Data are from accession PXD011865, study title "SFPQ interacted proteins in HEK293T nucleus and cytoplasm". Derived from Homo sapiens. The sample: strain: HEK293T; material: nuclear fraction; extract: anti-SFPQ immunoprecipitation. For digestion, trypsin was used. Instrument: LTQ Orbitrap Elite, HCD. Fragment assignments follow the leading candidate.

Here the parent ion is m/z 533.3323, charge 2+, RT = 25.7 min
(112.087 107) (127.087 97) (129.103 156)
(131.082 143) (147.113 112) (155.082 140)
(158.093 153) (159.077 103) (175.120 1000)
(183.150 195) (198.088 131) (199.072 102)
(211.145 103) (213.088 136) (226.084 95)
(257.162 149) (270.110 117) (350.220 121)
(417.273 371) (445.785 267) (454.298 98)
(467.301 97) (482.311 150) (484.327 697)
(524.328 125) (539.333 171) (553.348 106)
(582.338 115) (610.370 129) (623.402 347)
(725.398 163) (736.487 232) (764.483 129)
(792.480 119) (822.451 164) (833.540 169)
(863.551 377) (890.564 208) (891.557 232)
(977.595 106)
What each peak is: immonium R-NH3 = 112.09; int(GP-CO) = 127.09; a2 = 131.08; int(GP) = 155.08; y1-NH3 = 158.09; b2 = 159.08; y1 = 175.12; int(PI-CO) = 183.15; b3-H2O = 198.09; int(PI) = 211.15; y2-NH3 = 257.16; y7-NH3²⁺ = 417.27; y8-NH3²⁺ = 445.79; y8²⁺ = 454.30; y4-NH3 = 467.30; y4 = 484.33; precursor-H2O²⁺ = 524.33; b6 = 582.34; y5-NH3 = 623.40; y6-NH3 = 736.49; a8 = 764.48; b8 = 792.48; y7-NH3 = 833.54; y8-NH3 = 890.56; y9-NH3 = 977.60
Top hit: ASGPIRPIVR, probability 0.85
Molecular formula: C47H84N16O12; Cleavages seen: 4 of 9; From protein: Large ribosomal subunit protein eL13 (RPL13, P26373); Neutral mass: 1064.650 Da; Specificity: one end was not made by the enzyme; Order not shown by the fragments: A1-S2, G3-R6, P7-I8